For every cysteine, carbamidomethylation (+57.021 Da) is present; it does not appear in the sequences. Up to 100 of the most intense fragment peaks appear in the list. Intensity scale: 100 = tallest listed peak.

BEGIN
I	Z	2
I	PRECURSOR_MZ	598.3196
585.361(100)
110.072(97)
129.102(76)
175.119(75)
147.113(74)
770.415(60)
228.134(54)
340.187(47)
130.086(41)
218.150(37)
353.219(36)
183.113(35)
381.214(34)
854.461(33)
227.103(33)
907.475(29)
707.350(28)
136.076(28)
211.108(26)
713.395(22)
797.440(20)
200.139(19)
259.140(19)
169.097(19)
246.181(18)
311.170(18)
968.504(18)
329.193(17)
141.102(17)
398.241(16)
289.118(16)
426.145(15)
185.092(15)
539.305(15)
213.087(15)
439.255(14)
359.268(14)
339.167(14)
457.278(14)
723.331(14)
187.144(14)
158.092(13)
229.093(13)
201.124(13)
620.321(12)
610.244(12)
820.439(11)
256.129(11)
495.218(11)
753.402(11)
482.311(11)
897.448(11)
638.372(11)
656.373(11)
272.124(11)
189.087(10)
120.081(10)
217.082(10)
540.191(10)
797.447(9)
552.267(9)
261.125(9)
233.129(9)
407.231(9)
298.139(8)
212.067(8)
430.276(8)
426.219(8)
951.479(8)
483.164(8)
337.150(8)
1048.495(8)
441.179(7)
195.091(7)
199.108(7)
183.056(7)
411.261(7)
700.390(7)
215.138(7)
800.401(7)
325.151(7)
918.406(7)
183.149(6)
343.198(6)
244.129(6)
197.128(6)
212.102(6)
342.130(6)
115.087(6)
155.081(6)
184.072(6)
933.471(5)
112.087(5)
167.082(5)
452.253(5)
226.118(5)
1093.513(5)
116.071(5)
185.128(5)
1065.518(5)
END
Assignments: 129.102 (y1-H2O); 130.086 (y1-NH3); 147.113 (y1); 200.139 (a2); 211.108 (b2-NH3); 228.134 (b2); 246.181 (y2); 325.151 (b3-NH3); 340.187 (PEL internal); 342.130 (DPE internal); 359.268 (y3); 439.255 (PELV internal); 552.267 (PDPEL internal); 585.361 (y5); 700.390 (y6); 797.440 (y7); 854.461 (y8); 951.479 (y9-NH3); 968.504 (y9); 1065.518 (y10-NH3)
Peptide matches:
1. LNNGPDPELVK | 99%
Elemental formula: C52H86N14O18 | Precursor mass error: +0.2 ppm | Cleavages seen: 8 of 10 | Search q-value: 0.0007 | Precursor neutral mass: 1194.625 Da

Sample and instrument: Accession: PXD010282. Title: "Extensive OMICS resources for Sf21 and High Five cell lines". Species listed for the study: Spodoptera frugiperda and Trichoplusia ni. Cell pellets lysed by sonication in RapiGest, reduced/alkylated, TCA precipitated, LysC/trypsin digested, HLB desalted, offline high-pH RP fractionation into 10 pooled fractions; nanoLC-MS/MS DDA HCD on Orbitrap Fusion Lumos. Sample conditions: strain: Sf21; material: cells; extract: tryptic peptides, high pH reversed-phase prefractionated; method: MaxQuant Andromeda peak list, HCD FTMS. The sample was digested using trypsin. Charge deconvolution was applied to those fragments whose charge was readable.